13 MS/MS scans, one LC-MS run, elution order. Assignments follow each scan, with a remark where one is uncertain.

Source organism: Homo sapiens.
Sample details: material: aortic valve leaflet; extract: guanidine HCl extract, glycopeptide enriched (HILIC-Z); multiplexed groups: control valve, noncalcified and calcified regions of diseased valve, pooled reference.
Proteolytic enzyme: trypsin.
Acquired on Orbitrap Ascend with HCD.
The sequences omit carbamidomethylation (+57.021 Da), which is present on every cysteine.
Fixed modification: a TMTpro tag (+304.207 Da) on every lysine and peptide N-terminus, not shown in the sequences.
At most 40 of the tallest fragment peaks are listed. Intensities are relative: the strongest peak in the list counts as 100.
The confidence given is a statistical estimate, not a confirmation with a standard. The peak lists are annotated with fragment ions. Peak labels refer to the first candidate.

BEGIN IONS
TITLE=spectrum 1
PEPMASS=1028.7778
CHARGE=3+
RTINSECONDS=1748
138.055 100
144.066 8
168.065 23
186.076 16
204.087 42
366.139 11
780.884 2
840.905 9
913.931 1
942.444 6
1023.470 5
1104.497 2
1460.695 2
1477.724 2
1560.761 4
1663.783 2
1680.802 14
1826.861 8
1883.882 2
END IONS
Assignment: no reliable match

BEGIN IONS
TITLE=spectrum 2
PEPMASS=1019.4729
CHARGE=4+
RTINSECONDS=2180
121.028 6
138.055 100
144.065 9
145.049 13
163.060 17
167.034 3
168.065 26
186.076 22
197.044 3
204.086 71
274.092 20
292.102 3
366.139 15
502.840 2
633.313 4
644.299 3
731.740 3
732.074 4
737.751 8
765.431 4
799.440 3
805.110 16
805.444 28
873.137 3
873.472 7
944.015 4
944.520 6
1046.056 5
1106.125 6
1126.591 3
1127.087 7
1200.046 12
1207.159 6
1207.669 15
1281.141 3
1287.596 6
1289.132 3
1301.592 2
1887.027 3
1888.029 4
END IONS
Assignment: none found

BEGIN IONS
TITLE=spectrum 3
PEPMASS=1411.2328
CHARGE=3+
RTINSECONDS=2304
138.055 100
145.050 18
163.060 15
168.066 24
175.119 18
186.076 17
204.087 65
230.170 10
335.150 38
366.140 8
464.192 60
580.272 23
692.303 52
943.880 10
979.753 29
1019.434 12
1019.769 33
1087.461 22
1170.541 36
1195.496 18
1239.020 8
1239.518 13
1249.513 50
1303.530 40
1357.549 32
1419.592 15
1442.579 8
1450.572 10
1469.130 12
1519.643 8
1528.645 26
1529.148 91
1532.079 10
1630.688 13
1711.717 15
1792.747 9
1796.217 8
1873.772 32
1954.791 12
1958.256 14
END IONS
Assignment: no confident match

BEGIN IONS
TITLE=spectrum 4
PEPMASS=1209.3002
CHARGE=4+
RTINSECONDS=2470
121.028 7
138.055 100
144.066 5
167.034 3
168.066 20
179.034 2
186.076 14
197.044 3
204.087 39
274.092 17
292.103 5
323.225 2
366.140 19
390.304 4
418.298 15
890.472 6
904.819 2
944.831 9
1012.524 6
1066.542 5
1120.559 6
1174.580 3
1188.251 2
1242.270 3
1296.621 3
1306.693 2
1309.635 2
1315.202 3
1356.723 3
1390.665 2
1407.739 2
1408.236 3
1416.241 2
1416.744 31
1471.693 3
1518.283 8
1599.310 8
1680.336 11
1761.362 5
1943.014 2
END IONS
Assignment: unknown

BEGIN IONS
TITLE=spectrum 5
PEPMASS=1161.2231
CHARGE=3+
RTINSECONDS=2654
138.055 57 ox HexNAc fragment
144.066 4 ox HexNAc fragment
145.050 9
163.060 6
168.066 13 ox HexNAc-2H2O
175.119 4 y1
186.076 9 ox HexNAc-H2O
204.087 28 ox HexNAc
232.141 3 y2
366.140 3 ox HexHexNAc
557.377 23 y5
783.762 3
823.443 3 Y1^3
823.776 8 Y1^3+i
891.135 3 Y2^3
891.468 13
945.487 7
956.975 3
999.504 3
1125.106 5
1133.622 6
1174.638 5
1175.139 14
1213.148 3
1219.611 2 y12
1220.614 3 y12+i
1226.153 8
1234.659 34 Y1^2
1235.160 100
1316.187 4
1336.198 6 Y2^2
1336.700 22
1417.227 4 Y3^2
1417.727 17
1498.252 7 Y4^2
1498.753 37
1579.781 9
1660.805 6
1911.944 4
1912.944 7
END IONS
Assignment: RLN[+1216.4229]TTGVSAGCTADLLVGR - good

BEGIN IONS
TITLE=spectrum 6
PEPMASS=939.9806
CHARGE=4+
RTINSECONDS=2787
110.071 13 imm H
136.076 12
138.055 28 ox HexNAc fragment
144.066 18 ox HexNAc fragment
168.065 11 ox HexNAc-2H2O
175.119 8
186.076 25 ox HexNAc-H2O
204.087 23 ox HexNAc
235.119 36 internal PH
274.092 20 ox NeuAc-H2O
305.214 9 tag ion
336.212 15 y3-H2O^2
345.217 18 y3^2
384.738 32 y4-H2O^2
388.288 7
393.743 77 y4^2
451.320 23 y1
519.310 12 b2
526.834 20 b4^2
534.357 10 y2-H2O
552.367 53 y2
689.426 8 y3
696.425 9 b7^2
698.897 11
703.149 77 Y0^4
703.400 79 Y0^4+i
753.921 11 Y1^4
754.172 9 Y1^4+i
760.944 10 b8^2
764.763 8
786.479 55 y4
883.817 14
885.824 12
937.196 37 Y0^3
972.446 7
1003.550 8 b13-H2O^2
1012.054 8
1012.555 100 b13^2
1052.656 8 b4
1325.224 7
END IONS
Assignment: VDTKPLEESSTLDPHTK plus O-linked sugar of composition HexNAc1Hex1NeuAc2 (+947.323 Da), site not determined - good

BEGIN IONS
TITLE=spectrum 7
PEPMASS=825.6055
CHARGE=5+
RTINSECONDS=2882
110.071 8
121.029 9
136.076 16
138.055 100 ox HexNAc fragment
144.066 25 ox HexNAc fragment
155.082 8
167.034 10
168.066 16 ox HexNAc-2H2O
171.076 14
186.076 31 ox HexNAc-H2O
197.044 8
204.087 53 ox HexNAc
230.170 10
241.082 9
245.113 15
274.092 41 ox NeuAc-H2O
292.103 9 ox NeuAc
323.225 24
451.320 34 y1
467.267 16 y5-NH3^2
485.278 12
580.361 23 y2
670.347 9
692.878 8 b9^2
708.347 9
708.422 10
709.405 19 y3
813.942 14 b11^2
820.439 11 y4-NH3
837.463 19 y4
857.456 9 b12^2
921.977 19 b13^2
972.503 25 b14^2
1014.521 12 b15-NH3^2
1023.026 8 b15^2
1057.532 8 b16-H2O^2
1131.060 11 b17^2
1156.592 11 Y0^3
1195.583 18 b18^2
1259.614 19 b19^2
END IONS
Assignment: QEVNPVRQEIESETTSEEQIQEEK and O-linked sugar of composition HexNAc1Hex1NeuAc1 (+656.228 Da), position not fixed by the fragments - good

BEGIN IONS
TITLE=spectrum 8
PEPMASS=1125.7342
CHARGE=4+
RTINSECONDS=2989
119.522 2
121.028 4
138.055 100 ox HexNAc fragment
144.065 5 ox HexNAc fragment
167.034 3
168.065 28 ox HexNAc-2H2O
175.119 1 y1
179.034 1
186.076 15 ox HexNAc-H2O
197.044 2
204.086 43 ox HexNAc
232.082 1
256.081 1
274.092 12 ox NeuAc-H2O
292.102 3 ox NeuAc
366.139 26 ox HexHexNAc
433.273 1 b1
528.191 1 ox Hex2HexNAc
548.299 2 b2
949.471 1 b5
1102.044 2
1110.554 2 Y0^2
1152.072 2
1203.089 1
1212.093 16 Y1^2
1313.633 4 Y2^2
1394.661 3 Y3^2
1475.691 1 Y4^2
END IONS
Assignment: QDQCIYN[+2278.8092]TTYLNVQR at M+1 - good

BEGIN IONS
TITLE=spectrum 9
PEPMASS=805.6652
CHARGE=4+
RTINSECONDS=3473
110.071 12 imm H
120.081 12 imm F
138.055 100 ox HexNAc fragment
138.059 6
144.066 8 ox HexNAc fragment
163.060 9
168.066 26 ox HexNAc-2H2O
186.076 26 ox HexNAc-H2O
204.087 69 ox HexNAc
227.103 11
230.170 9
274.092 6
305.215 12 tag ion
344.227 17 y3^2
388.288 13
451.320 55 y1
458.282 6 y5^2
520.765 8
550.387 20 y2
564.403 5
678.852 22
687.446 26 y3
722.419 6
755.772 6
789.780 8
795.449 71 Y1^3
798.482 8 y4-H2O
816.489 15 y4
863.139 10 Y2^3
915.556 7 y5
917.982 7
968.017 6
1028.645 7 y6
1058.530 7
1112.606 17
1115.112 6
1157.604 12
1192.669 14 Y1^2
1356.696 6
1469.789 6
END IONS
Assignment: TN[+1038.3751]STFVQALVEHVK - good

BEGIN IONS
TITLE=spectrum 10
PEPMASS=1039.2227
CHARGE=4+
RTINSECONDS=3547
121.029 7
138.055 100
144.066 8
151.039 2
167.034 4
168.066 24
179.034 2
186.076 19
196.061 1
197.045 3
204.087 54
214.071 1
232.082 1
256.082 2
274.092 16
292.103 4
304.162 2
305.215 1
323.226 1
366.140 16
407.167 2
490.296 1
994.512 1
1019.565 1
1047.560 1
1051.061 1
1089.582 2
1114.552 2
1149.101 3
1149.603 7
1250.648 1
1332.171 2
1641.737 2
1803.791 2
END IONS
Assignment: none found

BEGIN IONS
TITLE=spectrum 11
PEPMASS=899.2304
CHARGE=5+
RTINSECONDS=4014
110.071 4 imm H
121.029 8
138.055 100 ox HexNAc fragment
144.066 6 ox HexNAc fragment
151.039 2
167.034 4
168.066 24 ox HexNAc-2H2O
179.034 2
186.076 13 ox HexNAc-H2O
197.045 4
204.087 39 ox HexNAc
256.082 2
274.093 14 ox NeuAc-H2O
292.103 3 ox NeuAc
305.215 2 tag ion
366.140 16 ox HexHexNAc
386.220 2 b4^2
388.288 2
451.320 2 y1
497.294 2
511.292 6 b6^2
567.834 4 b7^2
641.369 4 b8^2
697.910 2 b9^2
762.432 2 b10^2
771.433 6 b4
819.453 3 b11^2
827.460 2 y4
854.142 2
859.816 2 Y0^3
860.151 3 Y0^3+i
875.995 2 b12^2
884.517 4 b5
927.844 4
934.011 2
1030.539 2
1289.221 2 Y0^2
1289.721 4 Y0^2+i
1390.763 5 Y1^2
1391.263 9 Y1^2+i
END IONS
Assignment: TIHDLHLFIENIDFN[+1913.6770]K at M+1 - good

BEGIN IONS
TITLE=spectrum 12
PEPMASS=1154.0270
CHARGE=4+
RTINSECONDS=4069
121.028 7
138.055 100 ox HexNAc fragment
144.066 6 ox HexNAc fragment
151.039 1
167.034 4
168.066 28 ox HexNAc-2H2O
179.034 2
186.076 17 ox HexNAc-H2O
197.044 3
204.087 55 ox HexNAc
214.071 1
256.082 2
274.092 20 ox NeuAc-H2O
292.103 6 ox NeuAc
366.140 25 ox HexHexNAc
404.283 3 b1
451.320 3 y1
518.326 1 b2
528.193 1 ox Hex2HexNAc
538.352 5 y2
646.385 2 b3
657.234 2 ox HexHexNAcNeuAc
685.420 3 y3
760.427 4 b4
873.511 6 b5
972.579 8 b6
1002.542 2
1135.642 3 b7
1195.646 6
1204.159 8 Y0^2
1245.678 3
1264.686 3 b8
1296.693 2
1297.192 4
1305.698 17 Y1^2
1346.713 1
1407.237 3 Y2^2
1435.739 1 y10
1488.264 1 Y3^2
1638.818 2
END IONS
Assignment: VNQNLVYESGSLN[+2204.7724]FSK at M+1 - good

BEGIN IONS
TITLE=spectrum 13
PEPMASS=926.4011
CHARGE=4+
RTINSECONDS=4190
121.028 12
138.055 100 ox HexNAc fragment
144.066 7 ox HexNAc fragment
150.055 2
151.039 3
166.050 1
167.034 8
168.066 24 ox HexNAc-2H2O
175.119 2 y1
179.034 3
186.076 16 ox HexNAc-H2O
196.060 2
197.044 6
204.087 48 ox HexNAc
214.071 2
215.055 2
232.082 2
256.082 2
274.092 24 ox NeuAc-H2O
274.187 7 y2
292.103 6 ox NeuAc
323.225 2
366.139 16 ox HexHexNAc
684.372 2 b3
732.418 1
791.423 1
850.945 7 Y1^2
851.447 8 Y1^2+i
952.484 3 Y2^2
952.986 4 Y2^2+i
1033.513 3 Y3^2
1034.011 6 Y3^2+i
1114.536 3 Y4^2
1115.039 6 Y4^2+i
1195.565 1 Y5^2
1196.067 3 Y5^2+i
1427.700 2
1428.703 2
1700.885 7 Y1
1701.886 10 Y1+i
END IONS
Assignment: TMFPN[+2204.7724]LTDVR - good